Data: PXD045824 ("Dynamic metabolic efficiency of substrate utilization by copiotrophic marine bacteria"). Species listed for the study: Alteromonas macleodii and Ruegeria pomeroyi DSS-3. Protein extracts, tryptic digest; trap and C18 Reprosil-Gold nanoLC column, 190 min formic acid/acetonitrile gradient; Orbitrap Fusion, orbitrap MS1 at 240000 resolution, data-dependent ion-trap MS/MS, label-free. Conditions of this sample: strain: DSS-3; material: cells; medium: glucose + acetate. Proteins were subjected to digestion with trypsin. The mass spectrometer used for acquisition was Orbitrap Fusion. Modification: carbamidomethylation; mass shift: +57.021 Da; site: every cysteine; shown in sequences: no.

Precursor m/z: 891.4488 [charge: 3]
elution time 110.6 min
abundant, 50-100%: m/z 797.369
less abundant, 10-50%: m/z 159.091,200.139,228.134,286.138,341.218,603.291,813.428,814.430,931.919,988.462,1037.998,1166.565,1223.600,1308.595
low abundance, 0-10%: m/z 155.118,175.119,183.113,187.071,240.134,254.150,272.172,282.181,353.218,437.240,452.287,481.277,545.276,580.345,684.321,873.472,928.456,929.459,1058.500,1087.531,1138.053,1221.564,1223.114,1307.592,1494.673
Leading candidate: NILGTVVLPGDPEYDTDRMLSNPR (almost certain, 99%)
Modified residues: none
Calculated monoisotopic mass: 2671.3276 Da
Precursor mass error: -1.1 ppm
Cleavages seen: 13 of 23
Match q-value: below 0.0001
Source protein: Oxidoreductase, FAD-binding protein (SPOA0208, Q5LL21)
Residues: 42-65
Residues the ladder does not order: N1-I2, P9-D11, P12-E13, Y14-D15, T16-D17, R18-N22
Peak identities:
y1 175.119
a2 200.139
b2 228.134
y2 272.172
b3 341.218
y7^2 437.240
b5-H2O 481.277
y9^2 545.276
b6-H2O 580.345
y11^2 684.321
y13^2 797.369
y7 873.472
y16^2 931.919
y17^2 988.462
y18^2 1037.998
y19^2 1087.531
y20^2 1138.053
y21^2 1166.565
y22^2 1223.114